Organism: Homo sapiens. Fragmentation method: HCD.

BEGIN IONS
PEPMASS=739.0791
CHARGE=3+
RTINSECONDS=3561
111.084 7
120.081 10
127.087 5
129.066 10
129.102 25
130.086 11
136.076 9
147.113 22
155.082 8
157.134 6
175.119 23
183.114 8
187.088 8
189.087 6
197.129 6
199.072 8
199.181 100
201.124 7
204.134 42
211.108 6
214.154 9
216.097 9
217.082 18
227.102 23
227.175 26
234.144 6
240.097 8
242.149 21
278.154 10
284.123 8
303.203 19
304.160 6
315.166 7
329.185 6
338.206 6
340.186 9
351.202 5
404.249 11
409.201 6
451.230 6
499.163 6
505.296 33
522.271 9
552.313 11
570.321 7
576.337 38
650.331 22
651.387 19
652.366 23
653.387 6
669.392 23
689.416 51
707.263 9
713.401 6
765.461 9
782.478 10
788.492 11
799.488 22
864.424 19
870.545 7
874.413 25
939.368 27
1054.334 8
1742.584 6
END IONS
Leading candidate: QIISQVISEATEQVLATTVGK [99%]
Mods: none; Matched intensity: 43%; Bonds covered: 12 of 20; From protein: A-kinase anchor protein 1, mitochondrial (AKAP1, Q92667); Measured neutral mass: 2214.215 Da; Order taken from the database: Q1-I2, I3-Q5, S8-Q13
Interpreted peaks: {"147.113": "y1+", "204.134": "y2+", "303.203": "y3+", "404.249": "y4+", "505.296": "y5+", "576.337": "y6+", "689.416": "y7+", "788.492": "y8+", "242.149": "b2+", "570.321": "b5+", "669.392": "b6+", "782.478": "b7+", "129.102": "y1-H2O+", "130.086": "y1-NH3+", "338.206": "b3-NH3+", "552.313": "b5-H2O+", "651.387": "b6-H2O+", "652.366": "b6-NH3+", "765.461": "b7-NH3+", "214.154": "a2+", "315.166": "internal SQV"}